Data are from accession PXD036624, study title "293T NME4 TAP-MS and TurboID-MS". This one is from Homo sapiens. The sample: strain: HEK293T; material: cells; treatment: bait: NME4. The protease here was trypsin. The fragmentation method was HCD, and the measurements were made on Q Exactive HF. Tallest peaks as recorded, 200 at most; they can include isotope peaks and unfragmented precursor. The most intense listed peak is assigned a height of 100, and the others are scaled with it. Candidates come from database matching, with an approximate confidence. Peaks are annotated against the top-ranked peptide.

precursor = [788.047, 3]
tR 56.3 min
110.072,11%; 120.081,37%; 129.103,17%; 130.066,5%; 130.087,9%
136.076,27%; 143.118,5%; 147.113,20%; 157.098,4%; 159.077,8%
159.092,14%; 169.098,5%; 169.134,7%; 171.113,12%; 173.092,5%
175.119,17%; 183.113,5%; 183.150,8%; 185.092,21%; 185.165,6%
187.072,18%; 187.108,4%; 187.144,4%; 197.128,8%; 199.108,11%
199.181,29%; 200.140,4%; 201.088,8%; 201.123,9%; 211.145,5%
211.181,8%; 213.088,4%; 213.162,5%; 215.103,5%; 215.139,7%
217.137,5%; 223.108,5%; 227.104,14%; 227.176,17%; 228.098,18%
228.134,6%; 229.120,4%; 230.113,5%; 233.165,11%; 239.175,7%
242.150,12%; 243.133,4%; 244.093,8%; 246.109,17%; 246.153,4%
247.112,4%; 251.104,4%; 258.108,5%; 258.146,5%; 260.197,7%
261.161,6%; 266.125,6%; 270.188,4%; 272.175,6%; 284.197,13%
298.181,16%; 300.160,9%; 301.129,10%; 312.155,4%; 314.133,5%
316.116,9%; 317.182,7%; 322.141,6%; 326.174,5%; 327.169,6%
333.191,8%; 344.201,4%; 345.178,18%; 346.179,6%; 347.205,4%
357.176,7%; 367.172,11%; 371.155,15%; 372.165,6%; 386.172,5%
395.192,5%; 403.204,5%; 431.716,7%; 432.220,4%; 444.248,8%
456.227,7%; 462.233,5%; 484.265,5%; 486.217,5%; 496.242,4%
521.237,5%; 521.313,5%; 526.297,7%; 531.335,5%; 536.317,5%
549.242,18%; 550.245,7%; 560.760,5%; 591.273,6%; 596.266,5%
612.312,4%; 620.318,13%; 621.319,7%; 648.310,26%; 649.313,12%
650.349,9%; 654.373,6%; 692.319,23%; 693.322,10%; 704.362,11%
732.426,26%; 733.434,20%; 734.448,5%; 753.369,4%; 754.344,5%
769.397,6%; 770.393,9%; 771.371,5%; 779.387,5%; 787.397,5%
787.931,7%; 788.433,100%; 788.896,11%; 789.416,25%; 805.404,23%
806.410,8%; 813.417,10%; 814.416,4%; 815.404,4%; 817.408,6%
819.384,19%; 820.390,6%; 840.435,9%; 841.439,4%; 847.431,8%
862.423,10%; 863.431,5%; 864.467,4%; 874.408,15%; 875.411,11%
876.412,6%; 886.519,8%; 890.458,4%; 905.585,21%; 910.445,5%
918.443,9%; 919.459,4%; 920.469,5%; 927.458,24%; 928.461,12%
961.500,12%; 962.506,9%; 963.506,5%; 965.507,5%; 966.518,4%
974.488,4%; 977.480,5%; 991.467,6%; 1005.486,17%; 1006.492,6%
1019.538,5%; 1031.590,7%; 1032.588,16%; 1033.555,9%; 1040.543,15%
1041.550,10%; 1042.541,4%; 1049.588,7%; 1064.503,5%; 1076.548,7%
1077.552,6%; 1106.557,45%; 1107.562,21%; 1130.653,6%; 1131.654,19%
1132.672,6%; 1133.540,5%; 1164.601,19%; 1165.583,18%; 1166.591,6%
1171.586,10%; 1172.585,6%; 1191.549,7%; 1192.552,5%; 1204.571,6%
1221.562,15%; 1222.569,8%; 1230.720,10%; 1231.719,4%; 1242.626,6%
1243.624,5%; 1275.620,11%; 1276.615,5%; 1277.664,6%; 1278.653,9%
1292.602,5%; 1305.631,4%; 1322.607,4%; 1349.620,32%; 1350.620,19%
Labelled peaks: 147.113 y1, 260.197 y2, 521.313 y4, 261.161 y4++, 650.349 y5, 813.417 y6, 927.458 y7, 1040.543 y8, 1171.586 y9, 1242.626 y10, 266.125 b2, 367.172 b3, 692.319 b6, 805.404 b7, 403.204 b7++, 862.423 b8, 431.716 b8++, 991.467 b9, 496.242 b9++, 560.760 b10++, 1191.549 b11, 129.103 y1-H2O, 130.087 y1-NH3, 316.116 internal-GEE, 327.169 internal-QTP, 110.072 H immonium, 120.081 F immonium, 136.076 Y immonium, 432.220 b8++ 13C, 693.322 b6 13C, 806.410 b7 13C, 814.416 y6 13C, 863.431 b8 13C, 928.461 y7 13C, 1041.550 y8 13C, 1172.585 y9 13C, 1192.552 b11 13C, 1243.624 y10 13C
Hits:
1. HQTPPMIGEEAMINYENFLK (0.99)
Modified residues: none | Chemical formula: C105H160N26O32S2 | Intensity explained: 21% | Backbone bonds with an ion: 15 of 19 | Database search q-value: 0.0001 | Source protein: Serine/threonine-protein phosphatase 2A regulatory subunit B'' subunit gamma (PPP2R3C, Q969Q6) | Location: 106-125 | Species: Homo sapiens | Precursor neutral mass: 2361.119 Da
Likely also present: ILGADTSVDLEETGR (2+), giving 175.119 y1, 227.176 b2, 284.197 b3, 333.191 y3, 462.233 y4, 591.273 y5, 704.362 y6, 819.384 y7, 1005.486 y9, 1221.562 y11, 1292.602 y12, 1349.620 y13